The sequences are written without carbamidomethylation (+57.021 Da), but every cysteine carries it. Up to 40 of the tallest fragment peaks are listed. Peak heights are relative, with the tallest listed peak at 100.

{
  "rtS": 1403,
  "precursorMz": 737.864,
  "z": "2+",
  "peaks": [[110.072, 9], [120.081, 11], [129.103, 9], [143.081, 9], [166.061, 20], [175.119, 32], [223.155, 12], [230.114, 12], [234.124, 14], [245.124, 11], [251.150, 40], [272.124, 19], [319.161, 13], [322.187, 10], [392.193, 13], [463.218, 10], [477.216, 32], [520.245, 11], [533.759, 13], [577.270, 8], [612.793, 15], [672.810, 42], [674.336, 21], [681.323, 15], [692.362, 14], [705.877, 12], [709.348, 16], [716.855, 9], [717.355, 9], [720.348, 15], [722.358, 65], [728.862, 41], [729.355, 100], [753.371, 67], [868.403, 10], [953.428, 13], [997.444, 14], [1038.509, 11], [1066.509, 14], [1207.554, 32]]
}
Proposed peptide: IHAREDACIFSR
ID confidence: high
Also possible: -
Share of listed intensity explained: 75%; Order taken from the database: A7-C8, F10-S11
Fragment assignments: 110.072 -> imm(H); 120.081 -> imm(F); 175.119 -> y1; 223.155 -> a2; 245.124 -> y2-NH3; 251.150 -> b2; 322.187 -> b3; 392.193 -> y3-NH3; 477.216 -> b8++; 533.759 -> b9++; 577.270 -> y9++; 612.793 -> y10++; 672.810 -> y11-NH3++; 681.323 -> y11++; 722.358 -> b6; 728.862 -> precursor-H2O++; 729.355 -> precursor-NH3++; 753.371 -> y6; 868.403 -> y7; 953.428 -> b8; 997.444 -> y8; 1038.509 -> a9; 1066.509 -> b9; 1207.554 -> y10-NH3

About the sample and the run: Sample conditions: run type: standard. Fragmentation used: HCD. Material: synthetic peptides.